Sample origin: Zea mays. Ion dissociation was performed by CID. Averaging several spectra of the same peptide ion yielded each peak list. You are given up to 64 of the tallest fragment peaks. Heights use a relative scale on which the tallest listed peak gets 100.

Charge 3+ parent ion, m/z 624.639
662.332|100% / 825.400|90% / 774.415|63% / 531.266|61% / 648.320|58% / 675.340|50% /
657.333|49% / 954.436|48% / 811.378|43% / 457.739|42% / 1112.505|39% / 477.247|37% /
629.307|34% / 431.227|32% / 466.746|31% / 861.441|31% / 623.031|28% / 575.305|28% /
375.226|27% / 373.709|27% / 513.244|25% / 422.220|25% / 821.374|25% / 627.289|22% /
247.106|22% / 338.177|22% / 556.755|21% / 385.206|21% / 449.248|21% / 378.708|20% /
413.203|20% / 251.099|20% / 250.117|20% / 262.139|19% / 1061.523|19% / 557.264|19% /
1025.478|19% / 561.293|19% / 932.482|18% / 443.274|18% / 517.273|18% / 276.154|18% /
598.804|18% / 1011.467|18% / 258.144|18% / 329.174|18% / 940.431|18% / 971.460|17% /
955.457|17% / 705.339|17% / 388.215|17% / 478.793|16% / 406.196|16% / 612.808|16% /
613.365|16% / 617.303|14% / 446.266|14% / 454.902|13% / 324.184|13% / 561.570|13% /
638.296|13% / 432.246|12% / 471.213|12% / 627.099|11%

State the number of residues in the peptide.
Length: 17 residues.

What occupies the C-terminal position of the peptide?
Lysine, symbol K.

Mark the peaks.
int. YS 251.099, int. VSA 258.144, y2 262.139, b6-H2O++ 329.174, b6++ 338.177, b7-H2O++ 378.708, int. PTVS 385.206, y7++ 406.196, b8-H2O++ 422.220, b8++ 431.227, y4 432.246, a4 449.248, b9-H2O++ 457.739, b9++ 466.746, b4 477.247, b10++ 531.266, b5-NH3 557.264, y5 561.293, b11++ 612.808, y6 648.320, b6-H2O 657.333, b6 675.340, b7 774.415, y7 811.378, b8 861.441, b9 932.482, y8 940.431, y9 1011.467, b10 1061.523

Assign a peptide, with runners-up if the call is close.
- AKNYPTVSAEYSEAVDK - confident

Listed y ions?
y2, y4, y5, y6, y7, y8 and y9.

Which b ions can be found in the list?
b4, b6, b7, b8, b9, b10 and b11.

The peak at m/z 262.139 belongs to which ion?
At m/z 262.139 the ion is y2, which denotes the last 2 residues (DK), charge 1+.